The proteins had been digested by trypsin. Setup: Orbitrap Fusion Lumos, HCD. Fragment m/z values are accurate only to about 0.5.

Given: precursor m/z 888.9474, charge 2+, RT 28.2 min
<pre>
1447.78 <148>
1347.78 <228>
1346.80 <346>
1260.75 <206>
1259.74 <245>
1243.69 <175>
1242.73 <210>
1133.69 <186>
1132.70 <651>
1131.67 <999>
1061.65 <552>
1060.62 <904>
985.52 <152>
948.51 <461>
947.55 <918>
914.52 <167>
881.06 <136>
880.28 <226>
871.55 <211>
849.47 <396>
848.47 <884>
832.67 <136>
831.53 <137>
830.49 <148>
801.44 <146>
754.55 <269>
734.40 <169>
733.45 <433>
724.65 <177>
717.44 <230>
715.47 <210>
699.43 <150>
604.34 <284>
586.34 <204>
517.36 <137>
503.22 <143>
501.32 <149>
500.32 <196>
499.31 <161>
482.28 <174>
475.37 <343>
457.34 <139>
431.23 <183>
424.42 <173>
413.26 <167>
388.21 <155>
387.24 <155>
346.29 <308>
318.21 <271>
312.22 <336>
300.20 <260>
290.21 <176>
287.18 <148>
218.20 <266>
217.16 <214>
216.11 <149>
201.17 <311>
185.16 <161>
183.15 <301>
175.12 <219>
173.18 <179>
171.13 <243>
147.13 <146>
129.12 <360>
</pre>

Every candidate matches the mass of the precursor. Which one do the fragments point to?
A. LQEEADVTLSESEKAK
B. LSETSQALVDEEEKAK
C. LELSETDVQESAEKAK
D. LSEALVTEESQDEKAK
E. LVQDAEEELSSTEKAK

B; LSETSQALVDEEEKAK. For the b and y ions, the match counts are 6 for A, 19 for B, 5 for C, 8 for D and 6 for E.

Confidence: 99%
Assignments:
  129.12 y(1)-H2O
  147.13 y(1)
  173.18 a(2)
  183.15 b(2)-H2O
  201.17 b(2)
  218.20 y(2)
  312.22 b(3)-H2O
  346.29 y(3)
  413.26 b(4)-H2O
  431.23 b(4)
  457.34 y(4)-H2O
  475.37 y(4)
  500.32 b(5)-H2O
  586.34 y(5)-H2O
  604.34 y(5)
  699.43 b(7)-H2O
  715.47 y(6)-H2O or y(13)-H2O^2
  717.44 b(7)
  724.65 y(13)^2
  733.45 y(6)
  734.40 y(6) isotope
  830.49 b(8)
  848.47 y(7)
  849.47 y(7) isotope
  880.28 prec-H2O^2
  947.55 y(8)
  948.51 y(8) isotope
  1060.62 y(9)
  1061.65 y(9) isotope
  1131.67 y(10)
  1132.70 y(10) isotope
  1242.73 y(11)-NH3
  1243.69 y(11)-NH3 isotope
  1259.74 y(11)
  1260.75 y(11) isotope
  1346.80 y(12)
  1347.78 y(12) isotope
  1447.78 y(13)